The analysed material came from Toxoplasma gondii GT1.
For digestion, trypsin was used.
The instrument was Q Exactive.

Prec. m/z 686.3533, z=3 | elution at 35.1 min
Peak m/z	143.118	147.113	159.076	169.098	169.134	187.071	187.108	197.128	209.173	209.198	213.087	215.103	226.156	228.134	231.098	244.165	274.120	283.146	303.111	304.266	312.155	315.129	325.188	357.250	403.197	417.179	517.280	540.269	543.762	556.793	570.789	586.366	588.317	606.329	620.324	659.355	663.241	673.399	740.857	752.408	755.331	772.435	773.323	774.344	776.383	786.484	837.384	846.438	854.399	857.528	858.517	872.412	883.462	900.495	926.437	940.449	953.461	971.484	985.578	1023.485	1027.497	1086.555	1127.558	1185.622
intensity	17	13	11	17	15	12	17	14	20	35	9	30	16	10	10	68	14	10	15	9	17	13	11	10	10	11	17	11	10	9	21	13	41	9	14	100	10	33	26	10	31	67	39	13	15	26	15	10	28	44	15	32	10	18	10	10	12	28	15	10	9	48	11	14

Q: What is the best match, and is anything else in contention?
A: EANKTNDVVDAQLAAC[+57.0215]LPK
ID confidence: confident
Other contenders: nothing close

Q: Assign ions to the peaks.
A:
147.11	y1
244.17	y2
357.25	y3
517.28	y4
588.32	y5
659.36	y6
772.44	y7
900.50	y8
1086.56	y10
1185.62	y11
315.13	b3
872.41	b8
971.48	b9
543.76	b10++
226.16	y2-H2O
883.46	y8-NH3
755.33	b7-H2O
854.40	b8-H2O
953.46	b9-H2O
159.08	int(DA-CO)
187.07	int(DA)
187.11	int(DV-CO)
215.10	int(DV)
274.12	int(C[+57.0215]L)
303.11	int(AAC[+57.0215])